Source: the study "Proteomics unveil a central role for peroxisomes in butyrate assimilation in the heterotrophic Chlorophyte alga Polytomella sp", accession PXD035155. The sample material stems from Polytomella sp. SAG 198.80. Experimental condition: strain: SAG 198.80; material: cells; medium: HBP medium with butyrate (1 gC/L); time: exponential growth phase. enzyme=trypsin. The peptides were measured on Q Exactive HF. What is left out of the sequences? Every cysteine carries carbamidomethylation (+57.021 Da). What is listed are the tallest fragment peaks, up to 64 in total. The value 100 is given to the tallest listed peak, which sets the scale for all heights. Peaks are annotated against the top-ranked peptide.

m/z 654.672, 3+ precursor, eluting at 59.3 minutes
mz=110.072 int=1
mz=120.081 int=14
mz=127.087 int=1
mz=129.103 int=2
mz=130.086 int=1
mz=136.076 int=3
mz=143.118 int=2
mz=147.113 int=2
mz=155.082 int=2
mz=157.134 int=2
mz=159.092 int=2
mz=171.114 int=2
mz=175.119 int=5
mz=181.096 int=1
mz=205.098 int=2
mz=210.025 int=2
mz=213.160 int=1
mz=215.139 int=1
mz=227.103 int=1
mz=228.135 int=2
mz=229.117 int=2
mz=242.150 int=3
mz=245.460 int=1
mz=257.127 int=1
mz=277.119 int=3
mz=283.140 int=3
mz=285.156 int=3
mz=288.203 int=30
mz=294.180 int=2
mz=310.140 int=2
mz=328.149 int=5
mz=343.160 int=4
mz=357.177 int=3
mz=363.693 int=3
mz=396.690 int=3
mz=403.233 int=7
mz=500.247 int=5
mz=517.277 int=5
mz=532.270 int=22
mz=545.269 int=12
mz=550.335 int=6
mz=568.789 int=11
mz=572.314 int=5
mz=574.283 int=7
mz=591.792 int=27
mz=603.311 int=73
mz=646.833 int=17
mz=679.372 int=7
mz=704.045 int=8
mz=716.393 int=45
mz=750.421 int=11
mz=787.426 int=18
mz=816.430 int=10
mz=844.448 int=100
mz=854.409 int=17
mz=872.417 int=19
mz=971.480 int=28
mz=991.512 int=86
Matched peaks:
| m/z | ion |
|---|---|
| 844.448 | y(8)+ |
| 991.512 | y(9)+ |
| 603.311 | y(5)+ |
| 716.393 | y(6)+ |
| 288.203 | y(2)+ |
| 971.480 | b(10)+ |
| 532.270 | y(4)+ |
| 872.417 | b(9)+ |
| 787.426 | y(7)+ |
| 854.409 | b(9)-H2O+ |
| 120.081 | imm F |
| 545.269 | b(6)+ |
| 574.283 | int(PTEVF) |
| 403.233 | y(3)+ |
| 517.277 | a(6)+ |
| 175.119 | y(1)+ |
| 328.149 | int(PTE) |
| 136.076 | imm Y |
| 285.156 | b(4)+ |
| 283.140 | int(GAGP) |
| 242.150 | int(GAL) |
| 228.135 | b(3)+ |
| 129.103 | a(2)+ |
| 205.098 | int(FG) |
| 310.140 | int(PTE-H2O) |
| 155.082 | int(GP) |
| 229.117 | int(EV) |
| 127.087 | int(GP-CO) |
Peptide: VGAGPYPTEVFGALAEDLR (0.99)
Modified residues: none | Elemental formula: C89H136N22O28 | Theoretical neutral mass: 1960.9894 Da | Explained intensity: 78% | Bond coverage: 13 of 18 | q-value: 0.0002 | Protein: Adenylosuccinate synthetase (PPAR00522_LOCUS1097, A0A7S0UPU2) | Residues: 321-339 | Neutral mass: 1960.994 Da | Order not shown by the fragments: V1-A3, P5-Y6, P7-E9